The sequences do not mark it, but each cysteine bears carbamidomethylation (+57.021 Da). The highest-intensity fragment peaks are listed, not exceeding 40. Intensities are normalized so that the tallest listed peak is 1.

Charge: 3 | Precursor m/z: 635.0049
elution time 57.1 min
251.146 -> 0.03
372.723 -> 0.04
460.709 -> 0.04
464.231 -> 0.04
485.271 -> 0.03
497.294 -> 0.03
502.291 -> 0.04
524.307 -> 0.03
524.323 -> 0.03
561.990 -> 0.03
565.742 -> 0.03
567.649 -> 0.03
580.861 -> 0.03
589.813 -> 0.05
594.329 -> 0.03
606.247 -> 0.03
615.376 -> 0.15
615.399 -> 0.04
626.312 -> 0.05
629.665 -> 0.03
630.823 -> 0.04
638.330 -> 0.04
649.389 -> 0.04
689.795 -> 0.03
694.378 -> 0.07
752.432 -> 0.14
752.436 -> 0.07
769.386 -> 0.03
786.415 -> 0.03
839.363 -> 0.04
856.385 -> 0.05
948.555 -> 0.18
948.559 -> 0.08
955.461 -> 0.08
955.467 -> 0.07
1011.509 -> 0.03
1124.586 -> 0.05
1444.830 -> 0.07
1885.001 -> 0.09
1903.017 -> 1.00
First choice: DSQQFHLVPVHLDRVL
Reliability: 0.99
Modifications: none; Formula: C86H135N25O24; Monoisotopic mass: 1902.0112 Da; Cleavages seen: 8 of 15; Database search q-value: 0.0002; Organism: Homo sapiens; Order taken from the database: D1-Q4, P9-V10, D13-L16
Peaks accounted for: y(4)-NH3 = 485.271; y(4) = 502.291; y(9)²⁺ = 524.323; y(10)²⁺ = 580.861; b(5) = 606.247; y(5) = 615.376; y(11)²⁺ = 649.389; y(6) = 752.436; b(7)-NH3 = 839.363; b(7) = 856.385; y(8) = 948.559; b(8) = 955.461; y(12) = 1444.830; precursor = 1903.017

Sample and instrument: Sample: Homo sapiens. Digestion enzyme: trypsin.